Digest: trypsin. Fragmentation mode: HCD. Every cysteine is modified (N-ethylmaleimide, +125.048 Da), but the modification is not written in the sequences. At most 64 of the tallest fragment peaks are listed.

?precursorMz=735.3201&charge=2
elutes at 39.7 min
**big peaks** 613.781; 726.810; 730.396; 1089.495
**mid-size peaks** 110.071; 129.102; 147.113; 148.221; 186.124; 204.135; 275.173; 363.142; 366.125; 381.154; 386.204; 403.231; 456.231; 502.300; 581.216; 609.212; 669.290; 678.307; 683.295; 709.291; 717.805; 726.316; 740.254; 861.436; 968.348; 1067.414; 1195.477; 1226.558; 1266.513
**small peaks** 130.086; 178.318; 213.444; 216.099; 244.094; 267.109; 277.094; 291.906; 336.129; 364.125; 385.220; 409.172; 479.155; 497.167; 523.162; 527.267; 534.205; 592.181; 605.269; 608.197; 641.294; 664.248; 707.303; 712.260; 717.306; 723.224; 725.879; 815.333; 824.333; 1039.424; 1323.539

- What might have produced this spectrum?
  NEHCMPMVQAGK
Posterior probability: 0.99

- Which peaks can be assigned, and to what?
  immonium H at 110.07, y1-H2O at 129.10, y1-NH3 at 130.09, y1 at 147.11, y2-H2O at 186.12, y2 at 204.14, a2 at 216.10, b2 at 244.09, internal EH at 267.11, y3 at 275.17, b3-H2O at 363.14, b3-NH3 at 364.13, internal HC at 366.13, b3 at 381.15, y4-H2O at 385.22, y4-NH3 at 386.20, y4 at 403.23, internal PMVQ at 456.23, internal HCM at 497.17, y5 at 502.30, internal PMVQA at 527.27, a4 at 581.22, b4-NH3 at 592.18, y10-NH3++ at 605.27, b4 at 609.21, y10++ at 613.78, y11++ at 678.31, a5 at 712.26, b5-NH3 at 723.22, prec-H2O++ at 726.32, prec-NH3++ at 726.81, y7 at 730.40, b5 at 740.25, y8 at 861.44, b7 at 968.35, a8 at 1039.42, b8 at 1067.41, y9 at 1089.50, b9 at 1195.48, y10 at 1226.56, b10 at 1266.51, b11 at 1323.54

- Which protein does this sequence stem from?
  Acetolactate synthase (FGENESH: predicted gene_7.528, A0A0K3CI38, Rhodotorula toruloides), residues 671 to 682.

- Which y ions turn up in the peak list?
  y1, y2, y3, y4, y5, y7, y8, y9, y10 and y11.

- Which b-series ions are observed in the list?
  b2, b3, b4, b5, b7, b8, b9, b10 and b11.

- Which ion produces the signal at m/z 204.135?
  It is y2 at m/z 204.135: the last 2 residues (GK), charge 1+.